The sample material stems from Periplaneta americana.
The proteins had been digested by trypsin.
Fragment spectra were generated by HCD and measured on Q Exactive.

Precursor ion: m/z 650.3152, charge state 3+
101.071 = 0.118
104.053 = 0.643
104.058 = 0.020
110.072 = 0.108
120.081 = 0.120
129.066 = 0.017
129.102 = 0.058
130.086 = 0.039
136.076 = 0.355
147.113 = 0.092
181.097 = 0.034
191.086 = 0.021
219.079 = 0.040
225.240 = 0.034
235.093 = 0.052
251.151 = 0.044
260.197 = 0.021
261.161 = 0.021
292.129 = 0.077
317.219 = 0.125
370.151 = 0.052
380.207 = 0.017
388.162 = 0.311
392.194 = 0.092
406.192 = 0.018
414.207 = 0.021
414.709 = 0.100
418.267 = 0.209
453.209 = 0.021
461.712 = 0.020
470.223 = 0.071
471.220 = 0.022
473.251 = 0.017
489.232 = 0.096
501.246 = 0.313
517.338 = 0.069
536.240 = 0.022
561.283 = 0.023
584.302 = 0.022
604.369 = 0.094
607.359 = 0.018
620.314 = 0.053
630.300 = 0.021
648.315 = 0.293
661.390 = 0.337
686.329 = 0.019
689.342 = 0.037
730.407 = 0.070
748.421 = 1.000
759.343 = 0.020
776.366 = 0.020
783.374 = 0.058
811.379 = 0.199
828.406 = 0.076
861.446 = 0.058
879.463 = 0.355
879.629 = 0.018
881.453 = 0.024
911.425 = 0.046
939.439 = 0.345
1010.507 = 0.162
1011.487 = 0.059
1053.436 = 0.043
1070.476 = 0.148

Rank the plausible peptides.
SYHIFYQMMSGSVTGLK, confident, 99%

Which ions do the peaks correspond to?
- 101.071: Imm-Q
- 104.053: Imm-M
- 110.072: Imm-H
- 120.081: Imm-F
- 129.102: y1-H2O
- 130.086: y1-NH3
- 136.076: Imm-Y
- 147.113: y1
- 191.086: int MS-CO
- 219.079: int MS
- 251.151: int HI
- 260.197: y2
- 261.161: int IF
- 292.129: int YQ
- 317.219: y3
- 370.151: b3-H2O
- 388.162: b3
- 406.192: b6^2
- 418.267: y4
- 461.712: b7-NH3^2
- 470.223: b7^2
- 473.251: a4
- 501.246: b4
- 517.338: y5
- 561.283: int YHIF
- 604.369: y6
- 630.300: b5-H2O
- 648.315: b5
- 661.390: y7
- 730.407: y8-H2O
- 748.421: y8
- 811.379: b6
- 861.446: y9-H2O
- 879.463: y9
- 939.439: b7
- 1010.507: y10
- 1070.476: b8